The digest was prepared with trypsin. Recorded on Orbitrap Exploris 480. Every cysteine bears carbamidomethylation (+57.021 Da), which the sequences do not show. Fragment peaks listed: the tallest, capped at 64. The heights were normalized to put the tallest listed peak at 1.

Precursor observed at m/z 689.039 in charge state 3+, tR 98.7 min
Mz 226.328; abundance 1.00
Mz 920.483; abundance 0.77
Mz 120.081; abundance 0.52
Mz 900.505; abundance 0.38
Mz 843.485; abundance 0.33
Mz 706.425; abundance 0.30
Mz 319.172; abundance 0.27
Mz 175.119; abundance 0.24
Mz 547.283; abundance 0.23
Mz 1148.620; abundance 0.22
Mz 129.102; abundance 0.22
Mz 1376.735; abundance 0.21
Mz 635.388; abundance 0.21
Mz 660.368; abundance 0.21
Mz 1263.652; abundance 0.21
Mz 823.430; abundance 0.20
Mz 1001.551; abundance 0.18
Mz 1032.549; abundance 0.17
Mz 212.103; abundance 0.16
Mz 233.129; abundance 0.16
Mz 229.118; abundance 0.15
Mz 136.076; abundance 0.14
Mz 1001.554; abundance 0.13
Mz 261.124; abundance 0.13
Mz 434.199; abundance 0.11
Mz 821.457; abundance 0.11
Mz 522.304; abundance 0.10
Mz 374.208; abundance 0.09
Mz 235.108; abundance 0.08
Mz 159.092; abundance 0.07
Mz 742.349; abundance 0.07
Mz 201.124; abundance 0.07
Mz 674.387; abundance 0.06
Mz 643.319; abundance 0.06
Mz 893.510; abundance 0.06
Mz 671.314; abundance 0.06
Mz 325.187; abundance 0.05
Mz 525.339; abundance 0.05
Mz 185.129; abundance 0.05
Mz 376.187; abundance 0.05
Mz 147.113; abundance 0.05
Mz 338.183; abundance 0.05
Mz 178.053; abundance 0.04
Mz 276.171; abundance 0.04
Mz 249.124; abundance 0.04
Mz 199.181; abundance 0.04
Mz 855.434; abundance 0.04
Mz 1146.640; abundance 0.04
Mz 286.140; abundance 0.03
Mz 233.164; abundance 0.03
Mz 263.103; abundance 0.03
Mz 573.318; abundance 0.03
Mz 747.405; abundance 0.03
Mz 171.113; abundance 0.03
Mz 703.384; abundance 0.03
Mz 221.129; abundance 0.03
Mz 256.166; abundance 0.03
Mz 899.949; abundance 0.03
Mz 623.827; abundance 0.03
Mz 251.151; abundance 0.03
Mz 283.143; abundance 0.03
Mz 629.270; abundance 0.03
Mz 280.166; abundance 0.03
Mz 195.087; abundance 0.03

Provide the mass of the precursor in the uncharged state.
2064.095 Da, found by subtracting 1.00728 from the m/z and multiplying the difference by 3.

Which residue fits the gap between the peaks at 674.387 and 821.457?
Gap of 147.070 observed, consistent with residue mass 147.068 for phenylalanine (F).

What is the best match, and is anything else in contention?
FKLGLDFPNLPYLIDGSR (99%)

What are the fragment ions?
immonium F 120.081
immonium Y 136.076
internal LG 171.113
y1 175.119
internal LD-CO 201.124
internal PN 212.103
internal LD 229.118
internal PY-CO 233.129
internal DF-CO 235.108
internal PY 261.124
internal DF 263.103
b2 276.171
internal GLD 286.140
y3 319.172
internal PNL 325.187
internal LPY 374.208
internal LDF 376.187
y4 434.199
y5 547.283
b10²⁺ 573.318
y6 660.368
b6 674.387
b12²⁺ 703.384
b7 821.457
y7 823.430
b8-H2O 900.505
y8 920.483
b9 1032.549

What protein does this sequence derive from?
Glutathione S-transferase Mu 1 (Gstm1, P04905), residues 51 to 68; it is shared, with other genes numbering 2.

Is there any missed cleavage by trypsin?
n = 1; after K2.